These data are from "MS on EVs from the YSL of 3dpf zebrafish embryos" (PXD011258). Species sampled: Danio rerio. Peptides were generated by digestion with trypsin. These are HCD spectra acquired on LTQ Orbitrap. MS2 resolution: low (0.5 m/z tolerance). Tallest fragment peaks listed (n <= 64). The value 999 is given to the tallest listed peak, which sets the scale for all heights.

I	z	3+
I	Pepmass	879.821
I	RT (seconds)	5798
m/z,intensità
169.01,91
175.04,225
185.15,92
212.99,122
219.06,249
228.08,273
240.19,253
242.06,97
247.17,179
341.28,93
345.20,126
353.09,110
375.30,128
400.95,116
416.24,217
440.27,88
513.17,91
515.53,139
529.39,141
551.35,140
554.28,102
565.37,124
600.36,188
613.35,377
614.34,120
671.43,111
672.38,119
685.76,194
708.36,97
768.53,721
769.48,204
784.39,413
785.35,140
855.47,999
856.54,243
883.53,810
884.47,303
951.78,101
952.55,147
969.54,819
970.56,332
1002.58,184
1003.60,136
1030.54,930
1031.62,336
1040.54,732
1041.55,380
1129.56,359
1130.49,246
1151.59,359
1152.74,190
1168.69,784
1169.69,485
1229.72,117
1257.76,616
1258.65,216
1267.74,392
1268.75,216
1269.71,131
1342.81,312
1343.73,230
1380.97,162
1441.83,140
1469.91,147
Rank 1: LRDIDNGVFVQLVQANSPAALAGLR
How sure: confident
Not ruled out: -
Modified residues: none | Theoretical neutral mass: 2636.4398 Da | Share of listed intensity explained: 75% | Cleavages seen: 18 of 24 | From protein: Sdcbp protein (sdcbp2, Q803J6) | Location: 130-154 | Order not shown by the fragments: L1-D5, N6-G7, G23-L24
Peak annotations: y1 at 175.04 | y3 at 345.20 | y4 at 416.24 | y5 at 529.39 | b10^2 at 565.37 | y6 at 600.36 | b5 at 613.35 | b5 13C at 614.34 | y7 at 671.43 | b12^2 at 685.76 | y8 at 768.53 | y8 13C at 769.48 | b7 at 784.39 | b7 13C at 785.35 | y9 at 855.47 | y9 13C at 856.54 | b8 at 883.53 | b8 13C at 884.47 | y10-17 at 952.55 | y10 at 969.54 | y10 13C at 970.56 | a9 at 1002.58 | b9 at 1030.54 | b9 13C at 1031.62 | y11 at 1040.54 | y11 13C at 1041.55 | b10 at 1129.56 | b10 13C at 1130.49 | y12 at 1168.69 | y12 13C at 1169.69 | a11 at 1229.72 | b11 at 1257.76 | b11 13C at 1258.65 | y13 at 1267.74 | y13 13C at 1268.75 | b13 at 1469.91